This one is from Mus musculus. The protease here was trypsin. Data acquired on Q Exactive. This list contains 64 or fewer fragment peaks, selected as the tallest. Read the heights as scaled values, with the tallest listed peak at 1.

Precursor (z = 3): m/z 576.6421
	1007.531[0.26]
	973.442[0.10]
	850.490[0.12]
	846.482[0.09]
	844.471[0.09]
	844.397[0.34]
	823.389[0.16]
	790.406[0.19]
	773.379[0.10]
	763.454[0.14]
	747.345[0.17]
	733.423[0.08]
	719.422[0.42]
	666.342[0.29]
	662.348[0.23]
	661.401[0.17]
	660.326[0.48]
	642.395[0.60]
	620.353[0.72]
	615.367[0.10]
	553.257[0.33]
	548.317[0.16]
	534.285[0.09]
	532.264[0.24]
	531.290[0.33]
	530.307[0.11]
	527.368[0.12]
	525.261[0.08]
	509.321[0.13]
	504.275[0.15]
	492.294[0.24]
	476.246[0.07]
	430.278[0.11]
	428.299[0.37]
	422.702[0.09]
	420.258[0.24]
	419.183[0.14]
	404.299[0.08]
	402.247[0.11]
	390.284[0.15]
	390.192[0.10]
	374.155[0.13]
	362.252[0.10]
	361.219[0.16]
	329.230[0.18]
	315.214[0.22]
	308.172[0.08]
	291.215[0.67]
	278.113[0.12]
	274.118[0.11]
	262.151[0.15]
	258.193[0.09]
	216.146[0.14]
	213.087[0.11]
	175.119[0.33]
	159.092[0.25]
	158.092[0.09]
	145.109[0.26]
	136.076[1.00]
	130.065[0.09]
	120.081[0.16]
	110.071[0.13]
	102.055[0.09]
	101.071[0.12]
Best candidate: (itraq4)-AVLVDLEPGT(-h2o)MDSVR
Chance of being right: 80%
Other contenders: none of these 20%
Interpreted peaks:
	1007.531[0.26] <?>
	973.442[0.10] <y9>
	850.490[0.12] <?>
	846.482[0.09] <?>
	844.471[0.09] <?>
	844.397[0.34] <y8>
	823.389[0.16] <?>
	790.406[0.19] <?>
	773.379[0.10] <?>
	763.454[0.14] <?>
	747.345[0.17] <y7>
	733.423[0.08] <?>
	719.422[0.42] <?>
	666.342[0.29] <?>
	662.348[0.23] <?>
	661.401[0.17] <?>
	660.326[0.48] <?>
	642.395[0.60] <b5>
	620.353[0.72] <?>
	615.367[0.10] <?>
	553.257[0.33] <?>
	548.317[0.16] <?>
	534.285[0.09] <?>
	532.264[0.24] <?>
	531.290[0.33] <?>
	530.307[0.11] <?>
	527.368[0.12] <b4>
	525.261[0.08] <?>
	509.321[0.13] <?>
	504.275[0.15] <?>
	492.294[0.24] <?>
	476.246[0.07] <y4>
	430.278[0.11] <?>
	428.299[0.37] <b3>
	422.702[0.09] <y8++>
	420.258[0.24] <?>
	419.183[0.14] <?>
	404.299[0.08] <?>
	402.247[0.11] <?>
	390.284[0.15] <?>
	390.192[0.10] <?>
	374.155[0.13] <?>
	362.252[0.10] <?>
	361.219[0.16] <y3>
	329.230[0.18] <?>
	315.214[0.22] <b2>
	308.172[0.08] <?>
	291.215[0.67] <?>
	278.113[0.12] <?>
	274.118[0.11] <?>
	262.151[0.15] <?>
	258.193[0.09] <?>
	216.146[0.14] <b1>
	213.087[0.11] <?>
	175.119[0.33] <y1>
	159.092[0.25] <?>
	158.092[0.09] <y1-NH3>
	145.109[0.26] <intact tag>
	136.076[1.00] <?>
	130.065[0.09] <?>
	120.081[0.16] <?>
	110.071[0.13] <?>
	102.055[0.09] <imm E>
	101.071[0.12] <?>